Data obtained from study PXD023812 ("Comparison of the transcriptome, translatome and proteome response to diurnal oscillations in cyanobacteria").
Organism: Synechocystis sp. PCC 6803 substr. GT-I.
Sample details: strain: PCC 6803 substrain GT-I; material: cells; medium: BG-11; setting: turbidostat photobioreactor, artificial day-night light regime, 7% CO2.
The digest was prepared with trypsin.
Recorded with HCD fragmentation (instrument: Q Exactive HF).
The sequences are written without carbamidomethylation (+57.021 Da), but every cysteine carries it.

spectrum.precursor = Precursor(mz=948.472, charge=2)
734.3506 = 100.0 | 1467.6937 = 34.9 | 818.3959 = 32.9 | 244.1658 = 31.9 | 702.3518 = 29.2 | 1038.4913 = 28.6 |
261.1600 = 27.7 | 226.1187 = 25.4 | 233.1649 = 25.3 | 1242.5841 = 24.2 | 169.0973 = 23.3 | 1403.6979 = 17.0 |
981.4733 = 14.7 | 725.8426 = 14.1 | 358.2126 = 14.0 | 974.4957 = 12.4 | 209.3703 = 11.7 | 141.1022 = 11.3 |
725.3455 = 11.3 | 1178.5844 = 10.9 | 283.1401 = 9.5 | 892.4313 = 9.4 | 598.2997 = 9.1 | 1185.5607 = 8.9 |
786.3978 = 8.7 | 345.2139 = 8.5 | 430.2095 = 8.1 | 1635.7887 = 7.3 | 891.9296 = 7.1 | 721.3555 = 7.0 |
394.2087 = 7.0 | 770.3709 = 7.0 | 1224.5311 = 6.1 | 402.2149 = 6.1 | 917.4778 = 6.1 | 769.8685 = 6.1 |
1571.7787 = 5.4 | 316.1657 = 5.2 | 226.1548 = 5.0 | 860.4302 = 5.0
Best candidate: IFPAPQGFGPYGM[+15.9949]TATPK
Match probability: 99%
Molecular formula: C89H130N20O24S; Calculated monoisotopic mass: 1894.9288 Da; Share of listed intensity explained: 96%; Bonds covered: 11 of 17; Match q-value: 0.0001; Taxon: Synechocystis sp.; Neutral mass: 1894.929 Da; Stretches of unproven order: P5-Q6, P10-Y11, G12-A15, P17-K18
Peak identities: 244.1658 y2; 345.2139 y3; 721.3555 y7; 981.4733 y9; 1038.4913 y10; 1185.5607 y11; 1242.5841 y12; 1467.6937 y14; 734.3506 y14^2; 769.8685 y15^2; 1635.7887 y16; 818.3959 y16^2; 891.9296 y17^2; 261.1600 b2; 358.2126 b3; 226.1548 y2-18; 917.4778 y9-64; 974.4957 y10-64; 1178.5844 y12-64; 1403.6979 y14-64; 702.3518 y14-64^2; 725.3455 y14-18^2; 725.8426 y14-17^2; 1571.7787 y16-64; 786.3978 y16-64^2; 233.1649 a2; 141.1022 int PA-28; 169.0973 int PA; 226.1187 int PQ; 283.1401 int PQG; 316.1657 int FPA; 394.2087 int PAPQ; 430.2095 int PQGF; 598.2997 int PAPQGF; 770.3709 y15^2 isotope; 892.4313 y17^2 isotope